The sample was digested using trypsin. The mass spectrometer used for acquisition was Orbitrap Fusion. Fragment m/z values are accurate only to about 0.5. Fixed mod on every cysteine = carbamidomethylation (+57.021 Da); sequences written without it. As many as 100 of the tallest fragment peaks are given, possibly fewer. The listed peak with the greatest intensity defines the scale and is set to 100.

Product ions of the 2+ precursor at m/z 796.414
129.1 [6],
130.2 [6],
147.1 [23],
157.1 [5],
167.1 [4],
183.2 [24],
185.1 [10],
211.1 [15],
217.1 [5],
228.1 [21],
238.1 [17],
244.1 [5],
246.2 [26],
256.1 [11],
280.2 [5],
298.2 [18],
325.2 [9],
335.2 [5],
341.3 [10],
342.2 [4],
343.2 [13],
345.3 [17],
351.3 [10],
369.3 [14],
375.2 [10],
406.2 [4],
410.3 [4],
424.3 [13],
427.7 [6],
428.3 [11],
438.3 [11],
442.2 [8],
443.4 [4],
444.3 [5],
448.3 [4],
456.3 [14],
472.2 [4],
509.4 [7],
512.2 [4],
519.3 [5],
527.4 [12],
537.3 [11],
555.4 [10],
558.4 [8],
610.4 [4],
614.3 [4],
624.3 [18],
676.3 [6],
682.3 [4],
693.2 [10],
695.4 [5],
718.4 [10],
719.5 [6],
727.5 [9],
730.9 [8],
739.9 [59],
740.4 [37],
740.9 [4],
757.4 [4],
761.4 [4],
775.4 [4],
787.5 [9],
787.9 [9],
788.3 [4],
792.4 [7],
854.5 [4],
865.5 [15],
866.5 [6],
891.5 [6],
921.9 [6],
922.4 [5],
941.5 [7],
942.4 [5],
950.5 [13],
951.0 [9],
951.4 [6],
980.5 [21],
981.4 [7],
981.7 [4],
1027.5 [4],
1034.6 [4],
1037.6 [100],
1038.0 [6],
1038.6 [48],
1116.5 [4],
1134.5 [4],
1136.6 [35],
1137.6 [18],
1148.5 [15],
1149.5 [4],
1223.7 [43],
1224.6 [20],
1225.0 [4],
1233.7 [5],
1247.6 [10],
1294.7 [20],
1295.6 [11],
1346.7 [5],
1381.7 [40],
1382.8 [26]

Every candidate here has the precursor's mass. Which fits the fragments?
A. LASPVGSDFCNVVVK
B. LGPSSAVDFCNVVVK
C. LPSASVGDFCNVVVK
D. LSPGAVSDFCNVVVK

The answer is C. Matched ions (b and y): 17 for A, 15 for B, 25 for C and 16 for D.

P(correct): 99%
Peak labels:
mz,ion
129.1,y1-H2O
130.2,y1-NH3
147.1,y1
183.2,a2
211.1,b2
228.1,y2-H2O
246.2,y2
280.2,b3-H2O
298.2,b3
341.3,a4
345.3,y3
351.3,b4-H2O
369.3,b4
428.3,a5
438.3,b5-H2O
444.3,y4
456.3,b5
519.3,y9^2
527.4,a6
537.3,b6-H2O
555.4,b6
558.4,y5
718.4,y6
719.5,y6 M+1
727.5,b8
739.9,y14^2
787.5,p-H2O^2
865.5,y7
866.5,y7 M+1
980.5,y8
981.4,y8 M+1
1034.6,b10
1037.6,y9
1136.6,y10
1137.6,y10 M+1
1148.5,b11
1149.5,b11 M+1
1223.7,y11
1224.6,y11 M+1
1247.6,b12
1294.7,y12
1295.6,y12 M+1
1346.7,b13
1381.7,y13
1382.8,y13 M+1